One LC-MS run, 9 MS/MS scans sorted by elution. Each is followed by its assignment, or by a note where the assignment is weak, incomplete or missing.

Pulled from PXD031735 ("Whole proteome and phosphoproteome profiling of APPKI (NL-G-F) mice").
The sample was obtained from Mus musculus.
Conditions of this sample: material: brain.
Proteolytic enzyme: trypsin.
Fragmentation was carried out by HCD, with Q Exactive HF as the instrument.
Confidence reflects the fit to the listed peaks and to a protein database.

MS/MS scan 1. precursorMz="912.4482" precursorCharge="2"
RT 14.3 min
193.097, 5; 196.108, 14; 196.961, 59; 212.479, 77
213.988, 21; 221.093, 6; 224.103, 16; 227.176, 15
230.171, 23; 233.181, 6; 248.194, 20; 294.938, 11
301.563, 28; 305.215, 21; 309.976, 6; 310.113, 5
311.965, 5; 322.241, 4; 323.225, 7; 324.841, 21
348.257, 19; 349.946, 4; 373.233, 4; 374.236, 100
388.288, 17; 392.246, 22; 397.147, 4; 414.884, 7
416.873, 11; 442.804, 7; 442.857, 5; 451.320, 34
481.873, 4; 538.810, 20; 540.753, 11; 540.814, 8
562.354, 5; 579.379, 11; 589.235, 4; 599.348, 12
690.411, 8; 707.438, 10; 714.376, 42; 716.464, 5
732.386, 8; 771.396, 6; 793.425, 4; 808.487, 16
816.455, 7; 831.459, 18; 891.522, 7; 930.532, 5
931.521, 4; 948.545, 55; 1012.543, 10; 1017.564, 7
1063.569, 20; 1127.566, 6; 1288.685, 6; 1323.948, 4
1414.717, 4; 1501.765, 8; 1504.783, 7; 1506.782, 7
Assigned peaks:
m/z 305.22: cleaved tag
m/z 451.32: y(1)
m/z 562.35: y(2)-NH3
m/z 579.38: y(2)
m/z 599.35: b(3)-H3PO4
m/z 690.41: y(3)-NH3
m/z 707.44: y(3)
m/z 714.38: b(4)-H3PO4
m/z 771.40: b(5)-H3PO4
m/z 808.49: y(4)
m/z 891.52: y(5)-CH4SO
m/z 948.55: y(6)-CH4SO
m/z 1012.54: y(6)
m/z 1063.57: y(7)-CH4SO
m/z 1127.57: y(7)
m/z 1288.69: y(9)-CH4SO
Peptide call: (tmtpro)-S(ph)PQN(deam)GM(ox)TQQK(tmtpro) [strong, 85%]
Cleavages seen: 6 of 9 | Neutral mass: 1822.882 Da

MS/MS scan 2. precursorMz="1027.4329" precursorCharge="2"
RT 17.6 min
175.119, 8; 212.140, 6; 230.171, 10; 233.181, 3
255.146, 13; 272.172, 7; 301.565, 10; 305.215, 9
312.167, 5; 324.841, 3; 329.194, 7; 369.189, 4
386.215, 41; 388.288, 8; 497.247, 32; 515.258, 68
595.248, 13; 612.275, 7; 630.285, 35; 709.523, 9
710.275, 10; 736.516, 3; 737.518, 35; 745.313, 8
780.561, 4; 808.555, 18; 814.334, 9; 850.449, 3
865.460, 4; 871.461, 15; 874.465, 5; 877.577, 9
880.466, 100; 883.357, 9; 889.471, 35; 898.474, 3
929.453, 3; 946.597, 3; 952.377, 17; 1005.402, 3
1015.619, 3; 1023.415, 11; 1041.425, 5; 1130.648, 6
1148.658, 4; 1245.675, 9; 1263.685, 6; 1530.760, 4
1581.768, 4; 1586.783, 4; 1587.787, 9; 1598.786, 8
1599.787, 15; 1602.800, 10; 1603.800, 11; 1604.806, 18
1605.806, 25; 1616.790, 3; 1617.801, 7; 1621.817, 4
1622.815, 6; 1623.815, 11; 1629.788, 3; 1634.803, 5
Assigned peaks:
m/z 175.12: y(1)
m/z 255.15: y(2)-NH3
m/z 272.17: y(2)
m/z 305.22: cleaved tag
m/z 312.17: y(3)-NH3
m/z 329.19: y(3)
m/z 369.19: y(4)-NH3
m/z 386.22: y(4)
m/z 497.25: y(5)-H2O
m/z 515.26: y(5)
m/z 612.28: y(6)-H2O
m/z 630.29: y(6)
m/z 709.52: a(1)
m/z 737.52: b(1)
m/z 745.31: y(7)
m/z 780.56: a(2)
m/z 808.56: b(2)
m/z 814.33: y(8)-H3PO4
m/z 877.58: b(3)-H3PO4
Peptide call: (tmtpro)-K(tmtpro)AS(ph)S(ph)S(ph)DDEGGPR [very strong, 99%]
Cleavages seen: 9 of 11 | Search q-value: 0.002 | Neutral mass: 2052.851 Da

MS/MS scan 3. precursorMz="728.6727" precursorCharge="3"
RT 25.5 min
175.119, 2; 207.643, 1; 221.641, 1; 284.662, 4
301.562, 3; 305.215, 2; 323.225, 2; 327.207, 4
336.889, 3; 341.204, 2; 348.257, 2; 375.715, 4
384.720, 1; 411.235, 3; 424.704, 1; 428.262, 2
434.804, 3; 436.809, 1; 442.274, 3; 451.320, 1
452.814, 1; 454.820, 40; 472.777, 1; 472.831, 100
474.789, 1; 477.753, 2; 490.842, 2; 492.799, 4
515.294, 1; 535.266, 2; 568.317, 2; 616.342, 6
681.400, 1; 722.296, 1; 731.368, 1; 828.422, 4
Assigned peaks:
m/z 175.12: y(1)
m/z 221.64: b(1)^2
m/z 284.66: b(3)-H3PO4^2
m/z 305.22: cleaved tag
m/z 341.20: b(4)-H3PO4^2
m/z 384.72: b(5)-H3PO4^2
m/z 411.24: y(4)-NH3
m/z 424.70: b(5)-H2O^2
m/z 428.26: y(4)
m/z 442.27: b(1)
m/z 477.75: b(7)-H3PO4^2
m/z 515.29: y(5)
m/z 535.27: b(8)-H3PO4^2
m/z 568.32: b(3)-H3PO4
m/z 616.34: y(6)
m/z 681.40: b(4)-H3PO4
m/z 731.37: y(7)
m/z 828.42: y(8)
Peptide call: (tmtpro)-HGS(ph)LSADDSTPDTSPGVR picked at isotope +1 [very strong, 98%]
Cleavages seen: 7 of 17 | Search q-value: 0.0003 | Neutral mass: 2182.996 Da (M+1 peak)

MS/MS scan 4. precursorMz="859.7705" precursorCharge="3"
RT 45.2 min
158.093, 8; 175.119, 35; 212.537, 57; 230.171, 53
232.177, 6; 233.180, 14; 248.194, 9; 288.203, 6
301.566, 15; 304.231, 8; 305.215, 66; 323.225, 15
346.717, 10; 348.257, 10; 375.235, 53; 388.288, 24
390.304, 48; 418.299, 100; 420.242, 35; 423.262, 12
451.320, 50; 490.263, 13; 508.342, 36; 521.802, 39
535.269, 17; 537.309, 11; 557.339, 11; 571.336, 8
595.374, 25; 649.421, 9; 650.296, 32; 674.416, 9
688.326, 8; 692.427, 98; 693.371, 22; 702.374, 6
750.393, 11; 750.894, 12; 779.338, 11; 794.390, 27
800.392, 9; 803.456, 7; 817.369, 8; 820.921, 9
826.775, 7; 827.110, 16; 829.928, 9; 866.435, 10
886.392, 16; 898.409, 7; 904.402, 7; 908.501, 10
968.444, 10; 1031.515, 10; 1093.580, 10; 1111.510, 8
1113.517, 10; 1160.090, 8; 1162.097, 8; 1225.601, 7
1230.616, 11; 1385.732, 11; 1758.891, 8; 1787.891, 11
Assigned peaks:
m/z 305.22: cleaved tag
m/z 346.72: y(4)^2
m/z 390.30: a(1)
m/z 418.30: b(1)
m/z 423.26: b(5)^2
m/z 451.32: y(1)
m/z 508.34: y(2)
m/z 521.80: b(7)-H3PO4^2
m/z 571.34: b(8)-H3PO4^2
m/z 595.37: y(3)
m/z 674.42: y(4)-H2O
m/z 692.43: y(4)
m/z 693.37: b(10)-H3PO4^2
m/z 750.39: b(11)-H3PO4^2
m/z 750.89: b(11)-H3PO4^2+i
m/z 803.46: y(5)-H2O
m/z 826.78: prec-H3PO4^3
m/z 827.11: prec-H3PO4^3+i
m/z 908.50: y(6)
m/z 1093.58: y(8)
m/z 1385.73: b(10)-H3PO4
Peptide call: (tmtpro)-LPSSRQS(ph)VEDNASEPSGK(tmtpro) picked at isotope +1 [strong, 90%]
Cleavages seen: 8 of 17 | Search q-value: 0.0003 | Neutral mass: 2576.290 Da (M+1 peak)

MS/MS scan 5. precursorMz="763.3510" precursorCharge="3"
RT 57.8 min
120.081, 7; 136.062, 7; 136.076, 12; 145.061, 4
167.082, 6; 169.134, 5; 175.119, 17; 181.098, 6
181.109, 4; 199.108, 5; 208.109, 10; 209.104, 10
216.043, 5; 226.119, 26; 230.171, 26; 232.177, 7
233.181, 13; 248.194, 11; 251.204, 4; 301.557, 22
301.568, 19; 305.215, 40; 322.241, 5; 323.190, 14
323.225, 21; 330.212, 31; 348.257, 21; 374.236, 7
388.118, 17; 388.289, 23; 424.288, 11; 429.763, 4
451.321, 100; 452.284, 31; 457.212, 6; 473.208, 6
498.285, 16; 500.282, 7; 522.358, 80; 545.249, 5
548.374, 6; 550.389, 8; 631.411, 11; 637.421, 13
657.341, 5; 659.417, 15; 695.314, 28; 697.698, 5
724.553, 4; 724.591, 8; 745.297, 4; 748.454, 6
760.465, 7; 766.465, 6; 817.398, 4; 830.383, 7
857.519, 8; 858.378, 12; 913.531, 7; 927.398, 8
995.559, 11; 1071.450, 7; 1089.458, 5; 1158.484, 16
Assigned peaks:
m/z 120.08: Imm-F
m/z 136.08: Imm-Y
m/z 145.06: int. SG
m/z 181.10: int. PT-H2O
m/z 181.11: int. HA-CO
m/z 199.11: int. PT
m/z 209.10: int. HA
m/z 216.04: Imm-Y(ph)
m/z 305.22: cleaved tag
m/z 330.21: y(3)^2
m/z 424.29: a(1)
m/z 451.32: y(1)
m/z 452.28: b(1)
m/z 522.36: y(2)
m/z 659.42: y(3)
m/z 695.31: b(2)
m/z 760.47: y(4)
m/z 830.38: a(3)
m/z 857.52: y(5)
m/z 858.38: b(3)
m/z 927.40: b(4)-H2O
m/z 1071.45: b(6)-H2O
m/z 1089.46: b(6)
m/z 1158.48: b(7)-H2O
Peptide call: (tmtpro)-FY(ph)YSSGSSS(ph)PTHAK(tmtpro) picked at isotope +1 [weak, 55%] or (tmtpro)-FY(ph)YSSGS(ph)SSPTHAK(tmtpro) picked at isotope +1 [very weak, 15%] or (tmtpro)-FY(ph)YSSGSS(ph)SPTHAK(tmtpro) picked at isotope +1 [very weak, 15%] or (tmtpro)-FY(ph)YSS(ph)GSSSPTHAK(tmtpro) picked at isotope +1 [very weak, 5%]
The peaks do not settle the modification site.
Neutral mass: 2287.031 Da (M+1 peak)

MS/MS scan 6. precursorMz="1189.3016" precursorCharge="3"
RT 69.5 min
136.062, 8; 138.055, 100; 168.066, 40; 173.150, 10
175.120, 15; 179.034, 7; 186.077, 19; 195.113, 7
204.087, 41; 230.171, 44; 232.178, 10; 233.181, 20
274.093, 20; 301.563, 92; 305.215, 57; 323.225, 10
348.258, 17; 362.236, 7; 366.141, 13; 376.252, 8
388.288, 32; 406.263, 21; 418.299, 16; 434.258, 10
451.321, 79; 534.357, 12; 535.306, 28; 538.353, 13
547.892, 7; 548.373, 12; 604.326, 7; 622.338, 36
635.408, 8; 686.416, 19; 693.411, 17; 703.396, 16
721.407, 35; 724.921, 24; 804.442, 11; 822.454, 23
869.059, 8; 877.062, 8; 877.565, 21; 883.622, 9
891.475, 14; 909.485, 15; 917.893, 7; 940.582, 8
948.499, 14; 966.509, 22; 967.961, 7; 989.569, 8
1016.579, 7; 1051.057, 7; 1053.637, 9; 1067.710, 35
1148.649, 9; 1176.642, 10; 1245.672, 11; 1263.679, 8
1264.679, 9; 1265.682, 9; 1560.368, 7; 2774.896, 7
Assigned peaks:
m/z 305.22: cleaved tag
m/z 406.26: b(1)
m/z 451.32: y(1)
m/z 534.36: y(4)^2
m/z 535.31: b(2)
m/z 604.33: b(3)-H2O
m/z 622.34: b(3)
m/z 693.41: a(4)
m/z 703.40: b(4)-H2O
m/z 721.41: b(4)
m/z 804.44: b(5)-H2O
m/z 822.45: b(5)
m/z 877.06: y(8)-H3PO4^2
m/z 877.57: y(8)-H3PO4^2+i
m/z 883.62: y(2)
m/z 891.48: b(6)-H2O
m/z 909.49: b(6)
m/z 948.50: b(7)-H2O
m/z 966.51: b(7)
m/z 1067.71: y(4)
m/z 1148.65: a(9)
m/z 1176.64: b(9)
m/z 1245.67: b(10)-H2O
m/z 1263.68: b(10)
m/z 1264.68: b(10)+i
m/z 1265.68: b(10)+2i
Peptide call: (tmtpro)-TESVTSGPLSPEGS(ph)PSK(tmtpro)S(ph)PSK(tmtpro)K(tmtpro) picked at isotope +2 [moderate, 70%] or (tmtpro)-TESVTSGPLSPEGS(ph)PS(ph)K(tmtpro)SPSK(tmtpro)K(tmtpro) picked at isotope +2 [very weak, 15%] or (tmtpro)-TESVTSGPLS(ph)PEGSPSK(tmtpro)S(ph)PSK(tmtpro)K(tmtpro) picked at isotope +2 [very weak, 10%]
The peaks do not settle the modification site.
Neutral mass: 3564.883 Da (M+2 peak)

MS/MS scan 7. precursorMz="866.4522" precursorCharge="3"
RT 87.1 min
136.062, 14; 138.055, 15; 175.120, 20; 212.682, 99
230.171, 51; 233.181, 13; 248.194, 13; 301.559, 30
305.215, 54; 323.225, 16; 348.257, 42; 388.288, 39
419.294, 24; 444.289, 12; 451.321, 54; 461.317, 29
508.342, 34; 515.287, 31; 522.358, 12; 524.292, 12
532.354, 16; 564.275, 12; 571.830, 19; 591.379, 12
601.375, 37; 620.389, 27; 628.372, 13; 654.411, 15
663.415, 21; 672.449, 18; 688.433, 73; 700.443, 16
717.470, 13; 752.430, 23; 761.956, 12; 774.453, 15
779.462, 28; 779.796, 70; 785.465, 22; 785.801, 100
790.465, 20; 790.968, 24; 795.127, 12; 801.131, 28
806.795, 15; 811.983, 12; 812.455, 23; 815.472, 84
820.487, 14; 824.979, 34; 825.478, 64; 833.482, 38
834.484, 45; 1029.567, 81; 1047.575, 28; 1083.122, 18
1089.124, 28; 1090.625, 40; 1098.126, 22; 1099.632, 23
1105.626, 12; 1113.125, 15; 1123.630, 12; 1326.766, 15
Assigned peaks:
m/z 305.22: cleaved tag
m/z 451.32: y(1)
m/z 461.32: b(1)
m/z 508.34: y(2)
m/z 515.29: b(7)-H3PO4^2
m/z 532.35: b(2)
m/z 564.28: b(7)^2
m/z 571.83: b(8)-H3PO4^2
m/z 591.38: y(3)-CH4SO
m/z 601.38: b(3)-H3PO4
m/z 628.37: b(9)-H3PO4^2
m/z 688.43: y(4)-CH4SO
m/z 700.44: b(4)-H3PO4
m/z 752.43: y(4)
m/z 790.47: b(12)-H3PO4^2
m/z 790.97: b(12)-H3PO4^2+i
m/z 815.47: b(5)-H3PO4
m/z 1029.57: b(7)-H3PO4
m/z 1326.77: b(10)-H3PO4
Peptide call: (tmtpro)-RAS(ph)VDVDLLAPRS(ph)PM(ox)GK(tmtpro) picked at isotope +1 [very strong, 99%]
Cleavages seen: 6 of 16 | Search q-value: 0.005 | Neutral mass: 2596.335 Da (M+1 peak)

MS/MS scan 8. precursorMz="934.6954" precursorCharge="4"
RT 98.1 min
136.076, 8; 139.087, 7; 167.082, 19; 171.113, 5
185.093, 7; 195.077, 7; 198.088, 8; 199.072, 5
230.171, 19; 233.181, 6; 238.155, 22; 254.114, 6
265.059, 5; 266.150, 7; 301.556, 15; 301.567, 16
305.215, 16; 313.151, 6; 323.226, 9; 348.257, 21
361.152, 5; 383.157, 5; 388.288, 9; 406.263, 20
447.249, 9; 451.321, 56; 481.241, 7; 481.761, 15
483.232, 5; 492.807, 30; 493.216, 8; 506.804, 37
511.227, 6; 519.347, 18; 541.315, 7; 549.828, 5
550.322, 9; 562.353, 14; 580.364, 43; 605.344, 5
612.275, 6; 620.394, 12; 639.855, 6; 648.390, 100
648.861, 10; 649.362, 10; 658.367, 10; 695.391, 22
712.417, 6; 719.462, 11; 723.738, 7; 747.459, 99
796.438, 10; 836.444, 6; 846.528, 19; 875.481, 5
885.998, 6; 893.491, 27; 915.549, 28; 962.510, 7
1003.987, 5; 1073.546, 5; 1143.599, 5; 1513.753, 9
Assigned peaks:
m/z 136.08: Imm-Y
m/z 167.08: int. PS-H2O
m/z 185.09: int. PS
m/z 265.06: int. S(ph)P
m/z 305.22: cleaved tag
m/z 313.15: int. PSQ
m/z 406.26: b(1)
m/z 447.25: y(5)^2
m/z 451.32: y(1)
m/z 481.76: y(6)-H3PO4^2
m/z 519.35: b(2)
m/z 562.35: y(2)-H2O
m/z 580.36: y(2)
m/z 620.39: a(3)
m/z 648.39: b(3)
m/z 695.39: y(3)
m/z 719.46: a(4)
m/z 747.46: b(4)
m/z 796.44: y(4)
m/z 846.53: b(5)
m/z 875.48: y(5)-H2O
m/z 893.49: y(5)
m/z 915.55: b(6)-H3PO4
m/z 962.51: y(6)-H3PO4
m/z 1513.75: y(10)-H3PO4
Peptide call: (tmtpro)-TLEVVS(ph)PSQSVTGSAGHTPYYQS(ph)PTDEK(tmtpro) picked at isotope +2 [strong, 85%]
Cleavages seen: 10 of 27 | Neutral mass: 3734.752 Da (M+2 peak)

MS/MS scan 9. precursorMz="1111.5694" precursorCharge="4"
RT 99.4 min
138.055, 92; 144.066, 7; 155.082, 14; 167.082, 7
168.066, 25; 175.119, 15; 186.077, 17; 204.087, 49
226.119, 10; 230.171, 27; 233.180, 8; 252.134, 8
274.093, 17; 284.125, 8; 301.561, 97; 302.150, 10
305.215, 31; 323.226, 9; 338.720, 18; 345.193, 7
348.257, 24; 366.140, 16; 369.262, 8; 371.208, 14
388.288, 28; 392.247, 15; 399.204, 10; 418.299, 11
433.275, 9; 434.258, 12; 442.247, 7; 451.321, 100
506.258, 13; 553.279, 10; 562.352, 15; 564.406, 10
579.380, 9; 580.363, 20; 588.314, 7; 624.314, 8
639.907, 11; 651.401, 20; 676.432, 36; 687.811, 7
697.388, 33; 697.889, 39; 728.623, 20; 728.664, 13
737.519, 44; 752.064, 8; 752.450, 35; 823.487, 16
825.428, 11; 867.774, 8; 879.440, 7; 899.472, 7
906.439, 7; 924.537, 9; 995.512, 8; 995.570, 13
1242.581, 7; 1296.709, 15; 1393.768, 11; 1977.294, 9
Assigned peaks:
m/z 252.13: int. PPG
m/z 284.13: int. PGE
m/z 302.15: int. PGF
m/z 305.22: cleaved tag
m/z 369.26: b(1)^2
m/z 399.20: int. PPGF
m/z 451.32: y(1)
m/z 562.35: y(2)-H2O
m/z 580.36: y(2)
m/z 639.91: b(6)^2
m/z 651.40: y(3)
m/z 697.39: y(11)^2
m/z 697.89: y(11)^2+i
m/z 737.52: b(1)
m/z 752.45: y(4)
m/z 823.49: y(5)
m/z 924.54: y(6)
m/z 995.57: y(7)
m/z 1296.71: y(10)
m/z 1393.77: y(11)
Peptide call: (tmtpro)-K(tmtpro)PSPFLS(ph)HSGDHEANGPGETSLNPPGFATATAEK(tmtpro) picked at isotope +2 [very weak, 35%] or (tmtpro)-K(tmtpro)PSPFLSHS(ph)GDHEANGPGETSLNPPGFATATAEK(tmtpro) picked at isotope +2 [very weak, 20%] or (tmtpro)-K(tmtpro)PS(ph)PFLSHSGDHEANGPGETSLNPPGFATATAEK(tmtpro) picked at isotope +2 [very weak, 10%] or (tmtpro)-K(tmtpro)PSPFLS(ph)HSGDHEAN(deam)GPGETSLNPPGFATATAEK(tmtpro) picked at isotope +1 [very weak, 5%]
Neutral mass: 4442.248 Da (M+2 peak)